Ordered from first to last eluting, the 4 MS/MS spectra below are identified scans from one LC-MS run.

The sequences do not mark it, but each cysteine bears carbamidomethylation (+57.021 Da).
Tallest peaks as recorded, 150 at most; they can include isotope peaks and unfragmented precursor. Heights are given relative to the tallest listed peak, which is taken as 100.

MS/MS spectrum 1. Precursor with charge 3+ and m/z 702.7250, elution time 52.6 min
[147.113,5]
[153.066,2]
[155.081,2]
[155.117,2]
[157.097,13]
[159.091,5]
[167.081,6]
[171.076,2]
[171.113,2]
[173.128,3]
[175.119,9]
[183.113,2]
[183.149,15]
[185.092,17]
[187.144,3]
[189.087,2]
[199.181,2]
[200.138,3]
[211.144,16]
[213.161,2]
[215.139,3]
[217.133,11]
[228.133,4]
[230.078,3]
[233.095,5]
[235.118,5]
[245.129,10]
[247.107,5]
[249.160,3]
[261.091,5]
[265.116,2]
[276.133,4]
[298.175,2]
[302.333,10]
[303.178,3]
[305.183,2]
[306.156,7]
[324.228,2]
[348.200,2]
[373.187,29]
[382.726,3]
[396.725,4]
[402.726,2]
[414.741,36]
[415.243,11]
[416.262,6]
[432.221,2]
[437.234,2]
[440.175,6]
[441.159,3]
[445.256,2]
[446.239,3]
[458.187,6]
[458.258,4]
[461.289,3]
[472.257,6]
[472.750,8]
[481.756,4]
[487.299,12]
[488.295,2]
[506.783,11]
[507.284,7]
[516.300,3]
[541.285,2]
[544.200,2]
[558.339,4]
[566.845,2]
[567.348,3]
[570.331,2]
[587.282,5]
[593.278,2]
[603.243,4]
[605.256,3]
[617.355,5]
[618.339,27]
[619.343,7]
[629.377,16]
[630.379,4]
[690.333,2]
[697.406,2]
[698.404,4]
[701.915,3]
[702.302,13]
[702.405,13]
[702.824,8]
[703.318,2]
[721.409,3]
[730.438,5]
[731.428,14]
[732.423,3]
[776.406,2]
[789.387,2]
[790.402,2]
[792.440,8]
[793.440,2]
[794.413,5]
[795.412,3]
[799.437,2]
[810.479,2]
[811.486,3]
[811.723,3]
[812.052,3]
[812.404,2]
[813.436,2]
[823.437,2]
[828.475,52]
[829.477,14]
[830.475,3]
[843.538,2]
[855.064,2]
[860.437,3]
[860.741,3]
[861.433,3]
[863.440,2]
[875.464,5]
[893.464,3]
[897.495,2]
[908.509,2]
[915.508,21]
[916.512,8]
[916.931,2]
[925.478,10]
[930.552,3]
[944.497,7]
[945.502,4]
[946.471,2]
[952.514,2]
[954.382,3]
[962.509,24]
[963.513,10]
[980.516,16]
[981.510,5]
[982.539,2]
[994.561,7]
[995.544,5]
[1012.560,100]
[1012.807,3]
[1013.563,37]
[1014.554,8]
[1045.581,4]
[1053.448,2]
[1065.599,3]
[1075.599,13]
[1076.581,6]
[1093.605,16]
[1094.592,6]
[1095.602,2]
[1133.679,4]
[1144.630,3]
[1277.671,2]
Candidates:
1. APHPLLYTSLPSPLMALQR via the M+1 peak, probability 99%
Annotated peaks: 157.097 = int. PS-28, 167.081 = int. PS-18, 171.076 = int. TS-18, 175.119 = y1, 183.149 = int. PL-28, 185.092 = int. PS, 189.087 = int. TS, 211.144 = int. PL, 235.118 = int. PH, 247.107 = int. YT-18, 265.116 = int. YT, 298.175 = int. SLP, 303.178 = y2, 306.156 = b3, 324.228 = int. PLL, 348.200 = int. HPL, 396.725 = b7^2, 414.741 = y7^2, 415.243 = y7^2 iso1, 416.262 = y3, 445.256 = int. PHPL, 458.258 = y8^2, 461.289 = int. HPLL, 481.756 = b9-18^2, 487.299 = y4, 506.783 = y9^2, 507.284 = y9^2 iso1, 558.339 = int. PHPLL, 618.339 = y5, 619.343 = y5 iso1, 629.377 = b6, 630.379 = b6 iso1, 731.428 = y6, 792.440 = b7, 793.440 = b7 iso1, 828.475 = y7, 829.477 = y7 iso1, 830.475 = y7 iso2, 897.495 = y8-18, 915.508 = y8, 916.512 = y8 iso1, 962.509 = b9-18, 963.513 = b9-18 iso1, 980.516 = b9, 1012.560 = y9, 1013.563 = y9 iso1, 1075.599 = b10-18, 1093.605 = b10

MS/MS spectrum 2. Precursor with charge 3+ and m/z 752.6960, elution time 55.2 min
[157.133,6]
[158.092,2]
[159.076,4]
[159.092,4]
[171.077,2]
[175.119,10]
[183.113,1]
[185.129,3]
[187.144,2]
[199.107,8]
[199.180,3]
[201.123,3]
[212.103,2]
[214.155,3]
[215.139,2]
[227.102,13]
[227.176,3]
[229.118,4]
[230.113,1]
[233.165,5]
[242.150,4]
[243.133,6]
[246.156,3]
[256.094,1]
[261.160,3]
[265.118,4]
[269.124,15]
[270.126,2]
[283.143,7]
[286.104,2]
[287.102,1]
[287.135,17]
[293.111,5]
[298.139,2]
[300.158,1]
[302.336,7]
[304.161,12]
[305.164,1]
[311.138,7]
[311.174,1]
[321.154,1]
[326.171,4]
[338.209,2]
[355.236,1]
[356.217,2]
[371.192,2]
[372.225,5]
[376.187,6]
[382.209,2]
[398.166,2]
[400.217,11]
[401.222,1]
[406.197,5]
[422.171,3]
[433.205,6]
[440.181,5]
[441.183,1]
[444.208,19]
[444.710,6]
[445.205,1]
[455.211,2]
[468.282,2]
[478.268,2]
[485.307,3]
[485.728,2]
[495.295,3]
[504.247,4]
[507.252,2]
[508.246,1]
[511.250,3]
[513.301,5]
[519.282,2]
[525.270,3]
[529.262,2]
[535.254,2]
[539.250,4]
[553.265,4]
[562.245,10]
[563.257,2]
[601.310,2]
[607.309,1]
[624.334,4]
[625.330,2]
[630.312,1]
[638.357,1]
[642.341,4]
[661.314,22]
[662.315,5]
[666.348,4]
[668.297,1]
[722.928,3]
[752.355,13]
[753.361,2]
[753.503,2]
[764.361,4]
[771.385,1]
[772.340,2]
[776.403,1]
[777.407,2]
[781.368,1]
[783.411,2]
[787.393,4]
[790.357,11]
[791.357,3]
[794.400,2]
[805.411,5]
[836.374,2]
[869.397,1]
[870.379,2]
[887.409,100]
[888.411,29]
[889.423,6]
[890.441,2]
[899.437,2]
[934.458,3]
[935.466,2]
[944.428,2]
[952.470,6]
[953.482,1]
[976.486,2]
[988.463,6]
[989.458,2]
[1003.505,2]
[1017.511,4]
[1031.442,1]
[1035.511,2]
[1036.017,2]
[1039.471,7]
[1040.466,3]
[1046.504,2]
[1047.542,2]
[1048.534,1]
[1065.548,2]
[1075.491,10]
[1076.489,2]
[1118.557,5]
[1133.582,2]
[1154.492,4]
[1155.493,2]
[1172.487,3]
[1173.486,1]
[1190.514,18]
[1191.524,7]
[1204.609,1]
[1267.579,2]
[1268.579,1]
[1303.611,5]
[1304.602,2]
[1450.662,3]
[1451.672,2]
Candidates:
1. GTQLLEYFIDSTPEVEEER via the M+1 peak, probability 99%
Annotated peaks: 158.092 = y1-17, 159.076 = b2, 175.119 = y1, 199.107 = int. TP, 199.180 = int. LL-28, 201.123 = int. ID-28, 212.103 = int. TQ-18, 214.155 = int. QL-28, 215.139 = int. LE-28, 227.102 = int. PE, 227.176 = int. LL, 229.118 = int. ID, 230.113 = int. TQ, 233.165 = int. FI-28, 242.150 = int. QL, 243.133 = int. LE, 261.160 = int. FI, 265.118 = int. EY-28, 269.124 = b3-18, 270.126 = b3-18 iso1, 283.143 = int. YF-28, 287.135 = b3, 293.111 = int. EY, 304.161 = y2, 305.164 = y2 iso1, 311.138 = int. YF, 326.171 = int. PEV, 338.209 = int. LLE-18, 355.236 = int. QLL, 356.217 = int. LLE, 372.225 = a4, 376.187 = int. FID, 382.209 = b4-18, 400.217 = b4, 401.222 = b4 iso1, 406.197 = int. LEY, 422.171 = int. EYF-18, 433.205 = y3, 440.181 = int. EYF, 441.183 = int. EYF iso1, 444.208 = y7^2, 444.710 = y7^2 iso1, 455.211 = int. PEVE, 485.307 = a5, 485.728 = y8-18^2, 495.295 = b5-18, 513.301 = b5, 519.282 = int. LLEY, 539.250 = int. YFID, 553.265 = int. LEYF, 562.245 = y4, 624.334 = b6-18, 642.341 = b6, 661.314 = y5, 662.315 = y5 iso1, 772.340 = y6-18, 787.393 = b7-18, 790.357 = y6, 791.357 = y6 iso1, 805.411 = b7, 869.397 = y7-18, 870.379 = y7-17, 887.409 = y7, 888.411 = y7 iso1, 934.458 = b8-18, 935.466 = b8-18 iso1, 952.470 = b8, 953.482 = b8 iso1, 988.463 = y8, 989.458 = y8 iso1, 1047.542 = b9-18, 1065.548 = b9, 1075.491 = y9, 1076.489 = y9 iso1, 1190.514 = y10, 1191.524 = y10 iso1, 1303.611 = y11, 1450.662 = y12, 1451.672 = y12 iso1

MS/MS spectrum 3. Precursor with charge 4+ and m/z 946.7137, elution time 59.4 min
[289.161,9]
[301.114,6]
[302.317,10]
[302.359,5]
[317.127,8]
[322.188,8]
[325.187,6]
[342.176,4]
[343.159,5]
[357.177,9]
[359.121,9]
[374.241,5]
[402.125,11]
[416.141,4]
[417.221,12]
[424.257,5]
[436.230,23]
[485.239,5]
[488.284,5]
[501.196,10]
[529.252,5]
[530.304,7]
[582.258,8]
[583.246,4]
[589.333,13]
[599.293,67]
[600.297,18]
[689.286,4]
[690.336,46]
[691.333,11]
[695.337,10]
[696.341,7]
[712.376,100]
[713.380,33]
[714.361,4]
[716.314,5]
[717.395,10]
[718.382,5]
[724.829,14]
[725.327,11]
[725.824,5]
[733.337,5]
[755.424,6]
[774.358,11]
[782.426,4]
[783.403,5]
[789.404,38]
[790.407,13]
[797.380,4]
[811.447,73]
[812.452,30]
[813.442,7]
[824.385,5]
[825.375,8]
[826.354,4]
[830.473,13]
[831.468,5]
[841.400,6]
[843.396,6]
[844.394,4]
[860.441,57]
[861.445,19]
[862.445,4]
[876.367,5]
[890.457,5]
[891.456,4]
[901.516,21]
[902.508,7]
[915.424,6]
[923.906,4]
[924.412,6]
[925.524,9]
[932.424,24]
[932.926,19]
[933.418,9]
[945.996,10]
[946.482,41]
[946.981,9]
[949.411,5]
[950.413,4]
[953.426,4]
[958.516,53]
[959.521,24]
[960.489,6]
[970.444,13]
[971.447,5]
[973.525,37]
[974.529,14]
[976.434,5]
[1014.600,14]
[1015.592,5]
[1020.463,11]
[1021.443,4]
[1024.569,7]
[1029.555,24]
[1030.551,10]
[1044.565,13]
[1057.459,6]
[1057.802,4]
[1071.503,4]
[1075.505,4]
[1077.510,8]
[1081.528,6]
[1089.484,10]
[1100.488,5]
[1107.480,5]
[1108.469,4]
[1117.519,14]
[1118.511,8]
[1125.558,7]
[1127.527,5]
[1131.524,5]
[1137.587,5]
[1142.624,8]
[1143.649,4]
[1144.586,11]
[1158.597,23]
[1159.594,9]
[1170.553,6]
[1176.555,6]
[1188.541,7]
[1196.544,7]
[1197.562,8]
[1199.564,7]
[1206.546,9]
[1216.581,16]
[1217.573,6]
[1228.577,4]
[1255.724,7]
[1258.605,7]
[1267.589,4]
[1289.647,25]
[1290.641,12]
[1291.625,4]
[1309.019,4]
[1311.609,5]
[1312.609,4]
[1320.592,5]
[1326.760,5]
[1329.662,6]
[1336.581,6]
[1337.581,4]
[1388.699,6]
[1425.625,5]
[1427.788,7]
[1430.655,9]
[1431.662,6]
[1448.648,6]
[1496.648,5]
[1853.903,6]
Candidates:
1. GAIDQNLEEFVINDADGKPVGAVGDNDAFVLYNFR via the M+1 peak, probability 95%
Annotated peaks: 301.114 = int. NDA, 322.188 = y2, 325.187 = int. PVGA, 343.159 = int. IND, 357.177 = b4, 359.121 = int. DADG, 402.125 = int. GDND, 416.141 = int. NDAD, 424.257 = int. PVGAV, 436.230 = y3, 485.239 = b5, 582.258 = b6-17, 599.293 = y4, 600.297 = y4 iso1, 695.337 = b7-17, 696.341 = b7-17 iso1, 712.376 = b7, 713.380 = b7 iso1, 811.447 = y6, 812.452 = y6 iso1, 824.385 = b8-17, 841.400 = b8, 953.426 = b9-17, 958.516 = y7, 959.521 = y7 iso1, 970.444 = b9, 971.447 = b9 iso1, 1029.555 = y8, 1030.551 = y8 iso1, 1100.488 = b10-17, 1117.519 = b10, 1144.586 = y9, 1170.553 = y22^2, 1199.564 = b11-17, 1216.581 = b11, 1258.605 = y10, 1311.609 = b26-17^2, 1329.662 = b12, 1430.655 = y12, 1431.662 = y12 iso1, 1853.903 = y17

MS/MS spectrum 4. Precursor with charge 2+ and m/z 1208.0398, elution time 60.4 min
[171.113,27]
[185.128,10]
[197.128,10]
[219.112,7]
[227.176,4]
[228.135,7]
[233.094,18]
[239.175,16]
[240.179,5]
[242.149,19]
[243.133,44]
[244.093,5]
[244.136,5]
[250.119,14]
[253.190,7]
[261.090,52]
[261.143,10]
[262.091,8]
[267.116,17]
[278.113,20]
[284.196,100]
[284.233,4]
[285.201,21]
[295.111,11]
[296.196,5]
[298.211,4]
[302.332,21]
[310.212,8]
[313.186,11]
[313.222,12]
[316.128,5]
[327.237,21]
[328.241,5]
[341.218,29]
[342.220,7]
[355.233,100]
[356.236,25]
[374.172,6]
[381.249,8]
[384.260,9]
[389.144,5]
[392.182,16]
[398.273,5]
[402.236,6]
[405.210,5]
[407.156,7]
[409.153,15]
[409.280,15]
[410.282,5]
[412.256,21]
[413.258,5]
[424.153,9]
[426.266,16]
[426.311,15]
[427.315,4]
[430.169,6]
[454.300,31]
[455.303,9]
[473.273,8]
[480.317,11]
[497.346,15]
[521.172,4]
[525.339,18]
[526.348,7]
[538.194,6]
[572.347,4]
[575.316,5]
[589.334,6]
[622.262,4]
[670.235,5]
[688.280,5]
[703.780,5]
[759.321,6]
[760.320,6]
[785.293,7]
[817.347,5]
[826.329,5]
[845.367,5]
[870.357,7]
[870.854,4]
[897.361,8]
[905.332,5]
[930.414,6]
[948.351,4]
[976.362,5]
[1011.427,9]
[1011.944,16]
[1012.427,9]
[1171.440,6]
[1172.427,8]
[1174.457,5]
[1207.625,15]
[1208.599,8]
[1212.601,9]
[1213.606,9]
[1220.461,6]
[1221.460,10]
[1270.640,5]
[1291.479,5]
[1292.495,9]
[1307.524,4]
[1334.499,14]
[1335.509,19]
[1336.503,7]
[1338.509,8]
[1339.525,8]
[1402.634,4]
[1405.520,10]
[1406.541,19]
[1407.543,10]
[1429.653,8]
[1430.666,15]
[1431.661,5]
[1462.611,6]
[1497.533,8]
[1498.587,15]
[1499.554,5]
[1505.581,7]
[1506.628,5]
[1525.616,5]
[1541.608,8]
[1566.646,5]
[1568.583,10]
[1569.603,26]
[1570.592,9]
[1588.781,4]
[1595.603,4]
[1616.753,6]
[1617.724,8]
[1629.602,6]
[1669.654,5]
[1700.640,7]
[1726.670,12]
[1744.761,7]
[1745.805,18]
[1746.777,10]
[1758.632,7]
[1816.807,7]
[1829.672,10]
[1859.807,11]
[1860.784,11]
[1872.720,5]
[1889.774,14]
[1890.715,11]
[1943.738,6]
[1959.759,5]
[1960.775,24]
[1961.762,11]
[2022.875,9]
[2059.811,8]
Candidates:
1. GLLAVAYCN(+0.98)LHGCWENYMEL via the M+1 peak, probability 85%
2. GLLAVAYCNLHGCWEN(+0.98)YMEL via the M+1 peak, probability 5%
Annotated peaks (top candidate): 171.113 = b2, 242.149 = int. AVA, 243.133 = y2-18, 244.136 = y2-18 iso1, 261.143 = y2, 284.196 = b3, 285.201 = b3 iso1, 298.211 = int. LLA, 327.237 = a4, 328.241 = a4 iso1, 355.233 = b4, 356.236 = b4 iso1, 374.172 = y3-18, 389.144 = int. ENY-18, 392.182 = y3, 405.210 = int. AVAY, 407.156 = int. ENY, 409.153 = int. NYM, 424.153 = int. YME, 430.169 = int. WEN, 454.300 = b5, 455.303 = b5 iso1, 497.346 = a6, 525.339 = b6, 538.194 = int. ENYM, 930.414 = b16^2, 1011.944 = b17^2, 1270.640 = b12, 1338.509 = y10, 1430.666 = b13, 1431.661 = b13 iso1, 1566.646 = y12, 1616.753 = b14, 1726.670 = y13, 1745.805 = b15, 1859.807 = b16, 1872.720 = y14-17, 1943.738 = y15-17, 1960.775 = y15, 1961.762 = y15 iso1, 2022.875 = b17, 2059.811 = y16

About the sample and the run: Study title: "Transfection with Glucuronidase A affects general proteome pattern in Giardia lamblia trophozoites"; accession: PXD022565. Sample species: Giardia duodenalis assemblage B. The study tests how stable transfection with a plasmid expressing a foreign gene (E. coli glucuronidase A, GusA, with a puromycin resistance marker) changes the whole proteome of Giardia lamblia WBC6 trophozoites. Untransfected and GusA-transfected trophozoites were compared by label-free shotgun proteomics with three biological replicates each and three repeat injections. Conditions of this sample: strain: WBC6; material: trophozoites; genotype: wild type (untransfected); medium: modified TYI-S-33. The digesting enzyme was trypsin. The instrument in this experiment was Q Exactive HF; ions were fragmented by HCD.